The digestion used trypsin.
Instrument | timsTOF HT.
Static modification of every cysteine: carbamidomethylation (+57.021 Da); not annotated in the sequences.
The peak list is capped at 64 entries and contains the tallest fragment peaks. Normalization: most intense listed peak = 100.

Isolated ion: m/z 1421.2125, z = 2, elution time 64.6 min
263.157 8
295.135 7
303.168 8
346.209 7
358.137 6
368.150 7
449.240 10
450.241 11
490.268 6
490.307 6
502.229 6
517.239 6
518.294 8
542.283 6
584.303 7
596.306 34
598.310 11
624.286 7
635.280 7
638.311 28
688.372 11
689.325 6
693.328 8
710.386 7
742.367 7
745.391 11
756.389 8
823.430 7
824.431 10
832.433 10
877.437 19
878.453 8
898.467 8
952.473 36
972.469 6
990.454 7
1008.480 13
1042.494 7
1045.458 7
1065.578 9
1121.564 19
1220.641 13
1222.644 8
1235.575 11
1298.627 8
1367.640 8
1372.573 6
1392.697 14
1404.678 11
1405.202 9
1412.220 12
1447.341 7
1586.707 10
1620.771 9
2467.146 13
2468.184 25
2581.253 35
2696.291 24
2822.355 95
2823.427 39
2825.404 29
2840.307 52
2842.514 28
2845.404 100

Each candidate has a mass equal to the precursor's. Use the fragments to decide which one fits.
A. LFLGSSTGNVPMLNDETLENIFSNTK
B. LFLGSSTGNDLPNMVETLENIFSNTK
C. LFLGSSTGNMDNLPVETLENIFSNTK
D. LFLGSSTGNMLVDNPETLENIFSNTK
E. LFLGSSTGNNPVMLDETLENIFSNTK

D

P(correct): 0.99
Labelled peaks:
ion	m/z
y4	449.24
b5	518.29
y5	596.31
b7-H2O	688.37
b8-H2O	745.39
y7	823.43
b9	877.44
y8	952.47
b10-H2O	990.45
b10	1008.48
y9	1065.58
b11	1121.56
b12	1220.64
y12	1392.70
parent-H2O++	1412.22
y23	2468.18
y24	2581.25